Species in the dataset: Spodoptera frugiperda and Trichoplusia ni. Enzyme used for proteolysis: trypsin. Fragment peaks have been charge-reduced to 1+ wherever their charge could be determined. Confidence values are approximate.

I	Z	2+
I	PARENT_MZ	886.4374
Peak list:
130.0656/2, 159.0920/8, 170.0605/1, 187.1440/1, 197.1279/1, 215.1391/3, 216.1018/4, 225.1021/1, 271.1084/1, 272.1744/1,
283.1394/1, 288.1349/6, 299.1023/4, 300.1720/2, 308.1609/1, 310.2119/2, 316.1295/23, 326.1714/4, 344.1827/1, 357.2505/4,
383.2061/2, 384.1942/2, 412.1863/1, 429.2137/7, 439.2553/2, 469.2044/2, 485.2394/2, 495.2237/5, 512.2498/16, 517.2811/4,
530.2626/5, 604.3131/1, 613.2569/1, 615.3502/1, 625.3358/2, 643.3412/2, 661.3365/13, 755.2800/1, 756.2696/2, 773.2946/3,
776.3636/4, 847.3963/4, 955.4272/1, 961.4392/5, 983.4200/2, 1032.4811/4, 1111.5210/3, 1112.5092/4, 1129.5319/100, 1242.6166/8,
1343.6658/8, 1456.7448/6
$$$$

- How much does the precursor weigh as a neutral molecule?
  The m/z less the proton mass (1.00728), all multiplied by 2, is 1770.860 Da.

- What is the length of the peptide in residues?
  The peptide is 16 residues long.

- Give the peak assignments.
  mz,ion
357.25,y3
517.28,y4
604.31,y5
661.34,y6
776.36,y7
847.40,y8
961.44,y9
1032.48,y10
1129.53,y11
1242.62,y12
1343.67,y13
1456.74,y14
316.13,b2
429.21,b3
530.26,b4
643.34,b5
1112.51,y11-17
512.25,b4-18
625.34,b5-18
288.13,a2
615.35,a5
187.14,int LT-28
197.13,int LT-18
215.14,int LT
283.14,int PAN
326.17,int ELT-18
344.18,int ELT
469.20,int PANAD
159.09,imm(W)

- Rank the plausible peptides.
  WELTIPANADGSC[Carbamidomethyl]PLK (confident)

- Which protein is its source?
  1,4-alpha-glucan branching enzyme (LOC113508887, A0A7E5X3P3, Trichoplusia ni), residues 112 to 127.